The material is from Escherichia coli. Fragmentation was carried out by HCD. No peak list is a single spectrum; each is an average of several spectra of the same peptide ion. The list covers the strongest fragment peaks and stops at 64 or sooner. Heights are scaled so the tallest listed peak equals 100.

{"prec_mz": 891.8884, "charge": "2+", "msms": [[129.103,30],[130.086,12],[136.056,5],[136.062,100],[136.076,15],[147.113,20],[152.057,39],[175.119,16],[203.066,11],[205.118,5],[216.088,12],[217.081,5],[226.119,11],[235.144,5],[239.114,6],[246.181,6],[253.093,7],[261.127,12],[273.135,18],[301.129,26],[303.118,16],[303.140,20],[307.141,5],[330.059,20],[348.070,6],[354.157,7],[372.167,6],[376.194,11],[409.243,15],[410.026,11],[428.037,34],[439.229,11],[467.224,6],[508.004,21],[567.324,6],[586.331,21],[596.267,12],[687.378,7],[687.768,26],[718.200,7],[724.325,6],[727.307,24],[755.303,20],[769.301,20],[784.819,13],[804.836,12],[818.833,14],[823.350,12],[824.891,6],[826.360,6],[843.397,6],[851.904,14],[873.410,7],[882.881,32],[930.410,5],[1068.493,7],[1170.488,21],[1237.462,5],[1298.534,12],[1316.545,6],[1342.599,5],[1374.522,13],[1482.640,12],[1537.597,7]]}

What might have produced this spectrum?
- TLDHEQEY[Phospho]TPINSR (confidence 0.99)

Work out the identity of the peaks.
  136.076 immonium Y
  175.119 y1
  376.194 y3
  439.229 a4
  467.224 b4
  586.331 y5
  596.267 b5
  687.378 y6
  724.325 b6
  727.307 y11(2+)
  784.819 y12(2+)
  804.836 b13(2+)
  882.881 precursor-H2O(2+)
  930.410 y7
  1170.488 y9-NH3
  1298.534 y10-H2O
  1316.545 y10

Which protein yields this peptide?
Inner membrane metabolite transport protein YhjE (yhjE, P37643), residues 7 to 20.

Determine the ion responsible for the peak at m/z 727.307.
The peak at m/z 727.307 is the ion y11(2+), which here means the last 11 residues (HEQEYTPINSR), charge 2+.

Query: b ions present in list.
b4, b5, b6 and b13.

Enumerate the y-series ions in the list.
y1, y3, y5, y6, y7, y10, y11 and y12.